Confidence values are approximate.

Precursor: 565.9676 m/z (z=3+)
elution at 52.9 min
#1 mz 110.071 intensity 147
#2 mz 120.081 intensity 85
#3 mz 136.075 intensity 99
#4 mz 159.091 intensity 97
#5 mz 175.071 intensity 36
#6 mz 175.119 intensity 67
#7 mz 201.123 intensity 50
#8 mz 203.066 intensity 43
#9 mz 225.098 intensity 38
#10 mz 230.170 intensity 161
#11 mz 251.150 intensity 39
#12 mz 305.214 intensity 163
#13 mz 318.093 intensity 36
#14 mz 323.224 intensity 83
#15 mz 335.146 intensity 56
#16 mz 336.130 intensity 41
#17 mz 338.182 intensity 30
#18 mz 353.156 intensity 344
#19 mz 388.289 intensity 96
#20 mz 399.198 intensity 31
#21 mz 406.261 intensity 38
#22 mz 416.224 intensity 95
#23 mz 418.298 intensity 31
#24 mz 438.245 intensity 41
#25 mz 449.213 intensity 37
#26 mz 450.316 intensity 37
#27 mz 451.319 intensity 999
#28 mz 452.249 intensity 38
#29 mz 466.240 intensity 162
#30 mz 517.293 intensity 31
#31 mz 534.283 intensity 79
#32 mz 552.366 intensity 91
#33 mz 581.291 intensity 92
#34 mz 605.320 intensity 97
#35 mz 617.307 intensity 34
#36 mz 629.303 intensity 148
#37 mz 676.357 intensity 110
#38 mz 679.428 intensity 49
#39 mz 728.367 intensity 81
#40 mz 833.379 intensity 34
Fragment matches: 451.32 (y1); 353.16 (b3); 305.21 (intact tag); 466.24 (b4); 629.30 (b5); 110.07 (immonium H); 136.08 (immonium Y); 728.37 (b6); 335.15 (b3-H2O); 679.43 (y3); 203.07 (internal-SD); 336.13 (b3-NH3); 438.25 (a4); 251.15 (internal-HI); 449.21 (b4-NH3); 175.07 (internal-SS); 318.09 (internal-SDD); 399.20 (b7-H2O^2)
Call: TNHIYVSSDDIK[+304.2071] - 99%
Modifications: a TMTpro tag on K12; Theoretical neutral mass: 1694.8800 Da; Explained intensity: 63%; From protein: Pre-mRNA-processing-splicing factor 8 (Prpf8, Q99PV0); Position in protein: 2087-2098; Taxon: Mus musculus; Measured neutral mass: 1694.881 Da; Order not fixed by the main ion series: T1-H3, S7-D9, D10-I11

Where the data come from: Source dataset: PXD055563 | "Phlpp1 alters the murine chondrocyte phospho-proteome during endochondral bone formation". The analysed material came from Mus musculus. Recorded for this sample: material: chondrocytes; extract: total protein (unenriched); fraction: 10. The protease here was trypsin. Instrument: Orbitrap Fusion Lumos.